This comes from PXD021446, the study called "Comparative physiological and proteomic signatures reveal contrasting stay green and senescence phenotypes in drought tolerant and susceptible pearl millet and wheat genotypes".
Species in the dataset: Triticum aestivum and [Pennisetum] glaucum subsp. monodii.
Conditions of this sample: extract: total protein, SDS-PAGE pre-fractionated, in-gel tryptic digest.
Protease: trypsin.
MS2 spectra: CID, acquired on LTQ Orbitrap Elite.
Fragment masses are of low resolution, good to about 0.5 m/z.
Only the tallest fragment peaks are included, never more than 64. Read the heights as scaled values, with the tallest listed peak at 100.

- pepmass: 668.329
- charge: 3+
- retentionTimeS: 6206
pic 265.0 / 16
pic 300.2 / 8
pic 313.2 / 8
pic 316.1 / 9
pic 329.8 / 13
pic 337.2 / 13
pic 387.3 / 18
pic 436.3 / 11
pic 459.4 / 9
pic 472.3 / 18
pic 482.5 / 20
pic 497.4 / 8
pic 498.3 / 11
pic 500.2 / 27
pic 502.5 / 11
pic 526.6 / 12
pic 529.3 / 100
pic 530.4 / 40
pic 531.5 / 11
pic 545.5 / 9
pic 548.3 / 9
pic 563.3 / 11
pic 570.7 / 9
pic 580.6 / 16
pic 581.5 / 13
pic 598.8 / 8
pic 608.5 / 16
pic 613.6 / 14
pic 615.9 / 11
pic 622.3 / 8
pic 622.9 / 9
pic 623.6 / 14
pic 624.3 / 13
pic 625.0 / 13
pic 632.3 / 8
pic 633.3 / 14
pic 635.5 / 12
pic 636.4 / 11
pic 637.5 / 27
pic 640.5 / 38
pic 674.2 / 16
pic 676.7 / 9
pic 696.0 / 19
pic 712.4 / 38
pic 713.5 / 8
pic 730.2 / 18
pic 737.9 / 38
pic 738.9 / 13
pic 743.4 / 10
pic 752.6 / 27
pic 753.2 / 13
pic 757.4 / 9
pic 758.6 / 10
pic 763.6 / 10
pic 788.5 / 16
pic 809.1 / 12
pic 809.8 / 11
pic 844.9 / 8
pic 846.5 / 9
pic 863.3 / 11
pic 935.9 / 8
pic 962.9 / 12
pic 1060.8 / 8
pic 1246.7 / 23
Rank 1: DAEAILVNSFDAVEPDAAR, confident, 99%
Elemental formula: C86H135N23O32
Monoisotopic mass: 2001.9643 Da
Bond coverage: 9 of 18
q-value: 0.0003
Order not shown by the fragments: D1-E3, N8-F10, D11-A12, P15-R19
Identified fragments:
529.3,y5
329.8,y6²⁺
757.4,y7
696.0,y13²⁺
752.6,y14²⁺
809.1,y15²⁺
844.9,y16²⁺
316.1,b3
387.3,b4
500.2,b5
712.4,b7
1060.8,b10
1246.7,b12
624.3,b12²⁺
737.9,b14²⁺
300.2,y3-NH3
472.3,y9²⁺ or a5
530.4,y5 isotope
713.5,b7 isotope